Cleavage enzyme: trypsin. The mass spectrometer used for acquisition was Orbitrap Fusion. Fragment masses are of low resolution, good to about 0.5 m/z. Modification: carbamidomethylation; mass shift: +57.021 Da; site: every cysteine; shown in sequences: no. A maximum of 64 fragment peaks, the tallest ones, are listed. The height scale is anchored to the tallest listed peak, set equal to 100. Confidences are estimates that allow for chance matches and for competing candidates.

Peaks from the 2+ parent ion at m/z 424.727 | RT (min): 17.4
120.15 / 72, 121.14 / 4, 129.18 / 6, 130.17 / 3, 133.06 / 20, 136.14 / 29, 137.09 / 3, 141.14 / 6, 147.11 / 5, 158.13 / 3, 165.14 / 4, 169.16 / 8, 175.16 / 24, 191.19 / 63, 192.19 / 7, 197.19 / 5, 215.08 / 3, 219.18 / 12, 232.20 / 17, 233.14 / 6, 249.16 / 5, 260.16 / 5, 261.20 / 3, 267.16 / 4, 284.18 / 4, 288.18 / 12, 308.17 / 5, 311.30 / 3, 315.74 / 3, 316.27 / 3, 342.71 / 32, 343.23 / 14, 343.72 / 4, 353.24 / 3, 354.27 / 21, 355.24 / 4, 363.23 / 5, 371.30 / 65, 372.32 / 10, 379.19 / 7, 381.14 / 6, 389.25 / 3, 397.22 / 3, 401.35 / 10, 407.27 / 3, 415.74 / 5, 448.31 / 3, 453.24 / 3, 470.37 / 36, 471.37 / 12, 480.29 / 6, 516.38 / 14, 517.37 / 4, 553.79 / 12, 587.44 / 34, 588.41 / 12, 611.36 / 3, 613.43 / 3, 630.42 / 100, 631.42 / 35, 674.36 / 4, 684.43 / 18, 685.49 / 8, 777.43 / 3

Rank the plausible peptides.
AFCVPVR
How sure: 99%

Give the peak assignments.
120.15 imm F | 158.13 y1-NH3 | 175.16 y1 | 191.19 a2 | 219.18 b2 | 315.74 y5 2+ | 353.24 y3-H2O | 354.27 y3-NH3 | 355.24 y3-NH3 13C | 371.30 y3 | 372.32 y3 13C | 379.19 b3 | 389.25 y6 2+ | 470.37 y4 | 471.37 y4 13C | 613.43 y5-NH3 | 630.42 y5 | 631.42 y5 13C | 674.36 b6 | 777.43 y6